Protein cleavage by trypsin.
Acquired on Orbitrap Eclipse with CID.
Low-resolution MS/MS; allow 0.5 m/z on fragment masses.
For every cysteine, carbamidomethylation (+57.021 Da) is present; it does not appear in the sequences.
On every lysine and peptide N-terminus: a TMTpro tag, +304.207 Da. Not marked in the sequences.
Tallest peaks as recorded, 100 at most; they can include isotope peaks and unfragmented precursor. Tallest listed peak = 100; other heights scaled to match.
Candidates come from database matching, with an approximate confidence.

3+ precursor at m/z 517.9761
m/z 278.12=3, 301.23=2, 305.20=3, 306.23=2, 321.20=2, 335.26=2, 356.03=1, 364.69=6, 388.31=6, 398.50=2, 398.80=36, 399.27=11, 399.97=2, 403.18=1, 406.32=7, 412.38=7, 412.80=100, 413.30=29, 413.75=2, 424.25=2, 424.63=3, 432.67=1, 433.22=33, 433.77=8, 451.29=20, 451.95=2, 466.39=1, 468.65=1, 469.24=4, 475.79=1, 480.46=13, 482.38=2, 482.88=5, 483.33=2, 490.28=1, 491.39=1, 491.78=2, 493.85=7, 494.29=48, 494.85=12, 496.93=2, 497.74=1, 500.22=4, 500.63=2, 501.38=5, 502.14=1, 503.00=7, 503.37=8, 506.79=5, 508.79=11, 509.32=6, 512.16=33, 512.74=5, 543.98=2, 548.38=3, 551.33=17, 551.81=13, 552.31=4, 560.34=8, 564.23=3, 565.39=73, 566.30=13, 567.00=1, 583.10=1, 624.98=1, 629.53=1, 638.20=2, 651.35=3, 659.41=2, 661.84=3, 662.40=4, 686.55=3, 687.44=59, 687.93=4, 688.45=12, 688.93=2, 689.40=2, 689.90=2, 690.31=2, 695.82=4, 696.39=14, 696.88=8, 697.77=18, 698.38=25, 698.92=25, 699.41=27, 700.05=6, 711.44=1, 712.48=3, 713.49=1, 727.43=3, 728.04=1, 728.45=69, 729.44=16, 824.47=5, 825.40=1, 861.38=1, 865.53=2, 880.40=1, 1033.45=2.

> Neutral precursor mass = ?
1550.906 Da, where the mass equals 3 times (m/z − 1.00728).

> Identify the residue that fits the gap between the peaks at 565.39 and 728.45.
It works out to 163.06, which fits tyrosine (Y) (residue mass 163.06).

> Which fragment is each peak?
451.29 y1, 565.39 y2, 728.45 y3, 406.32 b1, 687.44 b4, 824.47 b5, 412.80 b5^2+, 494.29 b6^2+, 551.33 b7^2+, 548.38 y2-NH3, 501.38 b2-H2O, 433.22 y4^2+ or y1-H2O, 512.16 parent-H2O^3+, 566.30 y2 isotope, 729.44 y3 isotope, 825.40 b5 isotope

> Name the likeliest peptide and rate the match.
TLPAHYNK [0.99]

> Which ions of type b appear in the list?
b1, b4, b5, b6 and b7.

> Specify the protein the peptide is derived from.
Alkaline phosphatase (KY5_2288c, A0A291Q712), residues 224 to 231.

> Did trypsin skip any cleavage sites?
There are none.